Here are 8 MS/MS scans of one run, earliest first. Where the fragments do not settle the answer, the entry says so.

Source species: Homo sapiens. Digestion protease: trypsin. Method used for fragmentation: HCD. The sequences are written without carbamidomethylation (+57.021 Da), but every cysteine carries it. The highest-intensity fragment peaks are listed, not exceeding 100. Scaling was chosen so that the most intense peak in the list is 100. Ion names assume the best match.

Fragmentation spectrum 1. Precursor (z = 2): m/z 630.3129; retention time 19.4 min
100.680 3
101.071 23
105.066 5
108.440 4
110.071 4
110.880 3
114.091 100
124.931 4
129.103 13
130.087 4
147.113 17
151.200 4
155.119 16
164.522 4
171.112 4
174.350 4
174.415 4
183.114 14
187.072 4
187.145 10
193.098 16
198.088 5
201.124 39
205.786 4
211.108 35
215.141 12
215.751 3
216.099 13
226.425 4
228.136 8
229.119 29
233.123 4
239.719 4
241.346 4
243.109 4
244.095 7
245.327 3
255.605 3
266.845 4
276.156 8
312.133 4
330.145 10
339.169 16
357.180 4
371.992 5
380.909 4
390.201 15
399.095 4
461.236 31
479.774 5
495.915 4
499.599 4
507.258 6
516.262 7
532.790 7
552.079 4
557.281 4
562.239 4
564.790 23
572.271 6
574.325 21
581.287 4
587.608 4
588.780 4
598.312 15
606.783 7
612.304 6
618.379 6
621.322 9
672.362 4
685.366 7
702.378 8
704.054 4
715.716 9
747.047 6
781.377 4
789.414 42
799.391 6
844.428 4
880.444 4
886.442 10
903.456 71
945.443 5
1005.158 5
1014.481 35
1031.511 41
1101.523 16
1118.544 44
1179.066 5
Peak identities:
mz,ion
147.113,y1 +K
276.156,y2 +E
390.201,y3 +N
461.236,y4 +A
574.325,y5 +L
702.378,y6 +Q
789.414,y7 +S
903.456,y8 +N
1031.511,y9 +Q
516.262,y9^2
1118.544,y10 +S
229.119,b2 +(ac)-VS
357.180,b3 +Q
799.391,b7
129.103,y1-H2O
130.087,y1-NH3
1014.481,y9-NH3
507.258,y9-H2O^2
1101.523,y10-NH3
211.108,b2-H2O
339.169,b3-H2O
781.377,b7-H2O
114.091,a1
201.124,a2
198.088,int SQ-H2O
216.099,int SQ
243.109,int QN
244.095,int NE
101.071,immonium Q
Interpretation: (ac)-VSQNSQLANEK
Probability: 99%
PTMs: acetylation on the N-terminus
Precursor mass error: -3.3 ppm
Observed mass: 1258.611 Da

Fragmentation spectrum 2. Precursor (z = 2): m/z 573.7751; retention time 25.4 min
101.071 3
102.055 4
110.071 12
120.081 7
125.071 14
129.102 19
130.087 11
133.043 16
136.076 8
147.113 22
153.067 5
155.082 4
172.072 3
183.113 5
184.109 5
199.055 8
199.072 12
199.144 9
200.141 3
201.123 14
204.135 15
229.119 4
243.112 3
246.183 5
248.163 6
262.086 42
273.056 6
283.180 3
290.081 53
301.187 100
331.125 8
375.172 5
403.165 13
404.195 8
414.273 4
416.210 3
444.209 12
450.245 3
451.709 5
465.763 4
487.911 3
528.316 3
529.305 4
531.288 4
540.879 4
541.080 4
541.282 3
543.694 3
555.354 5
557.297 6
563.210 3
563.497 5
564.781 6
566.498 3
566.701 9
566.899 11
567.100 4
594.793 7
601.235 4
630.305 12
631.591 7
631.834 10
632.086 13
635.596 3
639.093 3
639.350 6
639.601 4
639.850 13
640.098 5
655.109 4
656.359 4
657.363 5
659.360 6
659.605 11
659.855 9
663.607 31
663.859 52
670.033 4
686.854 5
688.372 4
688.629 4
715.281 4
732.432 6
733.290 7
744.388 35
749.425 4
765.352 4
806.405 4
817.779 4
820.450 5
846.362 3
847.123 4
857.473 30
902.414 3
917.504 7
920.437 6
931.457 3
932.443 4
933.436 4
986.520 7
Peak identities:
mz,ion
147.113,y1 +K
204.135,y2 +G
301.187,y3 +P
414.273,y4 +I
528.316,y5 +N
657.363,y6 +E
744.388,y7 +S
857.473,y8 +I
986.520,y9 +E
290.081,b2 +CE
403.165,b3 +I
733.290,b6 +SEN
846.362,b7 +I
129.102,y1-H2O
130.087,y1-NH3
283.180,y3-H2O
639.350,y6-H2O
601.235,b5-H2O
715.281,b6-H2O
133.043,a1
262.086,a2
375.172,a3
564.781,parent-H2O^2
155.082,int PG
183.113,int IS-H2O
201.123,int IS
331.125,int SEN
444.209,int ISEN
102.055,immonium E
Interpretation: CEISENIPGK
Probability: 99%
PTMs: only the fixed ones
Precursor mass error: -2.6 ppm
Observed mass: 1145.536 Da

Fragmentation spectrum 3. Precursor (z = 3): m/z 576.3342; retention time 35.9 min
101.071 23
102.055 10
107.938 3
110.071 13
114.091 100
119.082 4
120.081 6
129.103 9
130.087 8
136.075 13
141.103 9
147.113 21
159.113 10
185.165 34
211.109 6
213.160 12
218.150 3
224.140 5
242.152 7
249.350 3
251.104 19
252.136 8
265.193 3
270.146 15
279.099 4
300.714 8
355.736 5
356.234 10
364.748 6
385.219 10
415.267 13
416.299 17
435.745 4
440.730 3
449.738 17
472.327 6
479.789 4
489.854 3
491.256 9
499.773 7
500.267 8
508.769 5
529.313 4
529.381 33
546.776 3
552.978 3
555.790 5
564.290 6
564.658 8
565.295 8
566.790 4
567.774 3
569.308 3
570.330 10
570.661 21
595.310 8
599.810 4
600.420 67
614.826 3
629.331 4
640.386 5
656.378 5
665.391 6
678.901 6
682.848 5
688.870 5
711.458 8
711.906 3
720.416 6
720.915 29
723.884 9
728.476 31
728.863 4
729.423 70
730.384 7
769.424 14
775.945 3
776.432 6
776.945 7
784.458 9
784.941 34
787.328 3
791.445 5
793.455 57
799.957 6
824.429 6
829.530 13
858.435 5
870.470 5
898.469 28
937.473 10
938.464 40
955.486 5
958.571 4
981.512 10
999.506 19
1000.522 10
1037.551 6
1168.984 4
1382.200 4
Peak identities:
mz,ion
147.113,y1 +K
416.299,y3 +LR
529.381,y4 +L
265.193,y4^2
600.420,y5 +A
300.714,y5^2
728.476,y6 +Q
364.748,y6^2
829.530,y7 +T
415.267,y7^2
958.571,y8 +E
479.789,y8^2
678.901,y11^2 +RLE
729.423,y12^2 +T
793.455,y13^2 +Q
270.146,b2 +(ac)-VQ
640.386,b5 +TRL
769.424,b6 +E
385.219,b6^2
898.469,b7 +E
449.738,b7^2
999.506,b8 +T
500.267,b8^2
564.290,b9^2 +Q
599.810,b10^2 +A
129.103,y1-H2O
130.087,y1-NH3
711.458,y6-NH3
356.234,y6-NH3^2
720.416,y12-H2O^2
720.915,y12-NH3^2
784.458,y13-H2O^2
784.941,y13-NH3^2
252.136,b2-H2O
440.730,b7-H2O^2
981.512,b8-H2O
491.256,b8-H2O^2
114.091,a1
242.152,a2
870.470,a7
570.330,parent-H2O^3
570.661,parent-NH3^3
101.071,immonium Q
102.055,immonium E
Interpretation: (ac)-VQTRLEETQALLRK
Probability: 99%
PTMs: acetylation on the N-terminus
Precursor mass error: +4.1 ppm
Observed mass: 1725.981 Da

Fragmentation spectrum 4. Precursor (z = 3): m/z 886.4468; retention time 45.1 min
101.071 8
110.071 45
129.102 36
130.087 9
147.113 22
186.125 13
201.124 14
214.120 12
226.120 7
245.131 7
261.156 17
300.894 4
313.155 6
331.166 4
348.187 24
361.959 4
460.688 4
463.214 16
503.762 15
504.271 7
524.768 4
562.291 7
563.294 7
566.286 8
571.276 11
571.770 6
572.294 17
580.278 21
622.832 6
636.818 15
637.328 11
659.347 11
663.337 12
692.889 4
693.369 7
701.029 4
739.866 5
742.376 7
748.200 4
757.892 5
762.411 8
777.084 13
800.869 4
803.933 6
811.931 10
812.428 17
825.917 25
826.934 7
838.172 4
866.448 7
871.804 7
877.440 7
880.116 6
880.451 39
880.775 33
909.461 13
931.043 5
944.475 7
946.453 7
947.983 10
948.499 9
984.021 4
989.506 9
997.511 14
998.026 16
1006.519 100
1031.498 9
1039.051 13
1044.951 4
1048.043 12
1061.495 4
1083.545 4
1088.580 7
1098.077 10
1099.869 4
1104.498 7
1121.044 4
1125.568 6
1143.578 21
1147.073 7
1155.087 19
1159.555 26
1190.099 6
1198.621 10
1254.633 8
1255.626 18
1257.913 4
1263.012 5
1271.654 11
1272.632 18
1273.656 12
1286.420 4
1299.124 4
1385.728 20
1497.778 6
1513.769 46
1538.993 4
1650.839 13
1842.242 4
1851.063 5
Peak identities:
mz,ion
147.113,y1 +K
261.156,y2 +N
348.187,y3 +S
463.214,y4 +D
562.291,y5 +V
663.337,y6 +T
762.411,y7 +V
909.461,y8 +F
1006.519,y9 +P
503.762,y9^2
1143.578,y10 +H
572.294,y10^2
1271.654,y11 +Q
1497.778,y13 +LL
214.120,b2 +NV
742.376,b6
944.475,b8 +TT
1031.498,b9 +S
1159.555,b10 +Q
580.278,b10^2
1272.632,b11 +L
636.818,b11^2
1385.728,b12 +L
693.369,b12^2
1513.769,b13 +Q
1650.839,b14 +H
825.917,b14^2
947.983,b16^2 +PF
997.511,b17^2 +V
1048.043,b18^2 +T
1155.087,b20^2 +VD
1198.621,b21^2 +S
1255.626,b22^2 +N
129.102,y1-H2O
130.087,y1-NH3
331.166,y3-NH3
989.506,y9-NH3
1125.568,y10-H2O
563.294,y10-H2O^2
571.276,b10-H2O^2
571.770,b10-NH3^2
1254.633,b11-H2O
1039.051,b18-H2O^2
1088.580,b19-H2O^2
1190.099,b21-NH3^2
186.125,a2
880.116,parent-H2O^3
880.451,parent-NH3^3
201.124,int VT
245.131,int PF
101.071,immonium Q
110.071,immonium H
Interpretation: NVDARWTTSQLLQHPFVTVDSNK with an M+1 precursor
Probability: 90%
PTMs: none
Observed mass: 2656.319 Da (M+1 peak)

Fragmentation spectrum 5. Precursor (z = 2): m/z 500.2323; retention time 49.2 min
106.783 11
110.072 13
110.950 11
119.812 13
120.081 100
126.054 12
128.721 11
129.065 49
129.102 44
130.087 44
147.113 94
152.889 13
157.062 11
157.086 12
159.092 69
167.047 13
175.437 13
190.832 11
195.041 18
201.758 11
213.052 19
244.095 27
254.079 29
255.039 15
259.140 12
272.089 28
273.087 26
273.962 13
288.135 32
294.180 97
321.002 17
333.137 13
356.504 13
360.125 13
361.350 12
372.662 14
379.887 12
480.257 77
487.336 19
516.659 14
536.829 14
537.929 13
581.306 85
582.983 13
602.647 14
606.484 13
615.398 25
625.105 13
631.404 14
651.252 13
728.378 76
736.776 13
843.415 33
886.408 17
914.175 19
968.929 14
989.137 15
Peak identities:
mz,ion
147.113,y1 +K
294.180,y2 +F
480.257,y3 +W
581.306,y4 +T
728.378,y5 +F
843.415,y6 +D
157.062,b1 +(ac)-N
272.089,b2 +D
129.102,y1-H2O
130.087,y1-NH3
254.079,b2-H2O
129.065,a1
244.095,a2
288.135,int TW
120.081,immonium F
159.092,immonium W
Interpretation: (ac)-NDFTWFK
Probability: 99%
PTMs: acetylation on the N-terminus
Precursor mass error: +0.3 ppm
Observed mass: 998.450 Da

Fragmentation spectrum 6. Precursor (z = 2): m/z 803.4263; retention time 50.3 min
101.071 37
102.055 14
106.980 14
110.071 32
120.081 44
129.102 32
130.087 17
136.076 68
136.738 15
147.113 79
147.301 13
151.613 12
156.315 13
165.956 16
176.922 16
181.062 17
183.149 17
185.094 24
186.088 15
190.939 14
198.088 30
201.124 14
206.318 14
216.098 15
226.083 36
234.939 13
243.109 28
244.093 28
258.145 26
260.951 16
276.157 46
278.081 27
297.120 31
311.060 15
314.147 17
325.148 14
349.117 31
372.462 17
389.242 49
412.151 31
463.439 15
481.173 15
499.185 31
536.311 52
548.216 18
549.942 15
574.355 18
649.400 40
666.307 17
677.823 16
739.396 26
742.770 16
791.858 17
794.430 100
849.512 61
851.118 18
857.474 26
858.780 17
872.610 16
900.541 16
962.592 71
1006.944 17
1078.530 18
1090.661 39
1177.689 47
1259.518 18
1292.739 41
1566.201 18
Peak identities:
mz,ion
147.113,y1 +K
276.157,y2 +E
389.242,y3 +I
536.311,y4 +F
649.400,y5 +L
849.512,y7 +SI
962.592,y8 +L
1090.661,y9 +Q
1177.689,y10 +S
1292.739,y11 +N(deam)
739.396,y13^2 +NA
243.109,b2 +QN
314.147,b3 +A
129.102,y1-H2O
130.087,y1-NH3
258.145,y2-H2O
226.083,b2-NH3
297.120,b3-NH3
412.151,b4-NH3
499.185,b5-NH3
101.071,a1
794.430,parent-H2O^2
186.088,int NA
198.088,int SQ-H2O
201.124,int LS
216.098,int SQ
102.055,immonium E
120.081,immonium F
Interpretation: QNAN(deam)SQLSILFIEK
Probability: 70%
Could also be: QN(deam)ANSQLSILFIEK (20%); Q(deam)NANSQLSILFIEK (5%)
Same sequence; the site is what is uncertain.
Observed mass: 1604.838 Da

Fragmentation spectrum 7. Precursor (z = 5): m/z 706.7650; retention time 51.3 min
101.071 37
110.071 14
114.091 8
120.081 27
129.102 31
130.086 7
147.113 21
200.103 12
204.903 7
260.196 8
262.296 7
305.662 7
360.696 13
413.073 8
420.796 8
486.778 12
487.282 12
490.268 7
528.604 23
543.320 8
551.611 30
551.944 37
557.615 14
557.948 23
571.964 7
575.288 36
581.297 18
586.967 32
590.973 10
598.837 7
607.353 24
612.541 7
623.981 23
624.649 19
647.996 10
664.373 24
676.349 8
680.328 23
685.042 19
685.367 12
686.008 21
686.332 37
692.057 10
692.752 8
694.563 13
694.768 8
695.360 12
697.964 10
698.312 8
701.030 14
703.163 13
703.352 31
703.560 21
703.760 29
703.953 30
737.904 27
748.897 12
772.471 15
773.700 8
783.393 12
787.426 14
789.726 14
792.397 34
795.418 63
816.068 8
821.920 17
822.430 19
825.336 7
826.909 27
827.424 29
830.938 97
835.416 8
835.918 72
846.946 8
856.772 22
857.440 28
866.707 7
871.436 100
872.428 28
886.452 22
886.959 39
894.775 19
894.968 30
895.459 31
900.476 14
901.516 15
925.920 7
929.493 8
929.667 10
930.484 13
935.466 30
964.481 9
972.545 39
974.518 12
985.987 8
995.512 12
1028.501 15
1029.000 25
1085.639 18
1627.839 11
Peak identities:
mz,ion
147.113,y1 +K
260.196,y2 +I
772.471,y6
901.516,y7 +E
972.545,y8 +A
486.778,y8^2
1085.639,y9 +L
543.320,y9^2
607.353,y10^2 +Q
664.373,y11^2 +N
737.904,y12^2 +F
795.418,y13^2 +D
830.938,y14^2 +A
894.968,y15^2 +Q
930.484,y16^2 +A
360.696,b6^2
835.416,b7 +D
748.897,b13^2
792.397,b14^2 +S
528.604,b14^3
835.918,b15^2 +S
557.615,b15^3
871.436,b16^2 +A
581.297,b16^3
935.466,b17^2 +Q
623.981,b17^3
1028.501,b19^2 +AD
686.008,b19^3
129.102,y1-H2O
130.086,y1-NH3
598.837,y10-NH3^2
822.430,y14-NH3^2
886.452,y15-NH3^2
783.393,b14-H2O^2
826.909,b15-H2O^2
703.163,parent-H2O^5
703.352,parent-NH3^5
200.103,int AQ
101.071,immonium Q
110.071,immonium H
120.081,immonium F
487.282,y8^2 iso1
557.948,b15^3 iso1
886.959,y15-NH3^2 iso1
1029.000,b19^2 iso1
Interpretation: (ac)-ALREAHDAFRSSLSSAQADFNQLAELDRQIK
Probability: 99%
PTMs: acetylation on the N-terminus
Precursor mass error: +5.0 ppm
Observed mass: 3528.789 Da

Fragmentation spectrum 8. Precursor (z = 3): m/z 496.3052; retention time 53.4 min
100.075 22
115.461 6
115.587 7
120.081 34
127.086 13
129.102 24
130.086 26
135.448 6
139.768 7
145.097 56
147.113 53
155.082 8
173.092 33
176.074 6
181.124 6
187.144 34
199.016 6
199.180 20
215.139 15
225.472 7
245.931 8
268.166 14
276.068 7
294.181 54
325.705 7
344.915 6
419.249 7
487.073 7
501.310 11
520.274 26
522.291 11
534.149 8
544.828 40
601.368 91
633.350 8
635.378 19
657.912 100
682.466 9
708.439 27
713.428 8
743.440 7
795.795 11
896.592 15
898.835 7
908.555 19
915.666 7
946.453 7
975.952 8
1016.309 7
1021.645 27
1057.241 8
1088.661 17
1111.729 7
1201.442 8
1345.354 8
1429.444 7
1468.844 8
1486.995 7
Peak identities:
mz,ion
147.113,y1 +K
294.181,y2 +F
520.274,y4 +PE
633.350,y5 +L
501.310,y8^2 +LRV
1088.661,y9 +S
544.828,y9^2
601.368,y10^2 +L
657.912,y11^2 +L
708.439,y12^2 +T
173.092,b2 +AT
129.102,y1-H2O
130.086,y1-NH3
155.082,b2-H2O
268.166,b3-H2O
145.097,a2
187.144,int TL-CO
215.139,int TL
120.081,immonium F
Interpretation: ATLLSLRVLPEFK
Probability: 99%
PTMs: none
Precursor mass error: +1.3 ppm
Observed mass: 1485.894 Da